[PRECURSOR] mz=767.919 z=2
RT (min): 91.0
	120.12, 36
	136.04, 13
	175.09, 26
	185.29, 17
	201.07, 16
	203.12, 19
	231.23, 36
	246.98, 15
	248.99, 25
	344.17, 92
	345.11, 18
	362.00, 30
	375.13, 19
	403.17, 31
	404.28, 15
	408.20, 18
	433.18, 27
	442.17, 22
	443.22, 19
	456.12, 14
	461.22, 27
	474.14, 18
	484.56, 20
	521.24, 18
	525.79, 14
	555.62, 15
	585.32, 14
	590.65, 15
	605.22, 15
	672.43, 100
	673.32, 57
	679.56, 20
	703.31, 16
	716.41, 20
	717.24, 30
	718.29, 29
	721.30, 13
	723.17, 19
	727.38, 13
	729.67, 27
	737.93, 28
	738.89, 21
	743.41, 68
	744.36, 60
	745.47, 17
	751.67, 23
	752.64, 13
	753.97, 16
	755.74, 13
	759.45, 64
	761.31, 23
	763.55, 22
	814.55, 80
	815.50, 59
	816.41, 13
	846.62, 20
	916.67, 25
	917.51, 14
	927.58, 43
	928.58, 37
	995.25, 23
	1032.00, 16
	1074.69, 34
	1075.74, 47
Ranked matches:
1. FTLVFLAAPGDVER (prob. 99%)
Modified residues: none
Formula: C72H111N17O20
Matched intensity: 39%
Backbone bonds with an ion: 9 of 13
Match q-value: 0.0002
Residues whose order the peaks leave open: F1-T2, P9-D11, V12-E13
Peak annotations: 175.09 (y1); 231.23 (b2-H2O); 248.99 (b2); 344.17 (b3-H2O); 362.00 (b3); 403.17 (y3); 433.18 (a4); 461.22 (b4); 672.43 (y6); 673.32 (y6 isotope); 703.31 (b6-H2O); 721.30 (b6); 743.41 (y7); 814.55 (y8); 927.58 (y9); 1074.69 (y10)

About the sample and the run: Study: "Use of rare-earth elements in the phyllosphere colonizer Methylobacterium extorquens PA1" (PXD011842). The biological source of the sample is Methylorubrum extorquens PA1. Recorded for this sample: strain: PA1; material: bacterial cells; setting: in planta (Arabidopsis thaliana phyllosphere). The digesting enzyme was trypsin. The fragmentation method was HCD, and the measurements were made on Orbitrap Fusion. Fragment m/z values are accurate only to about 0.5.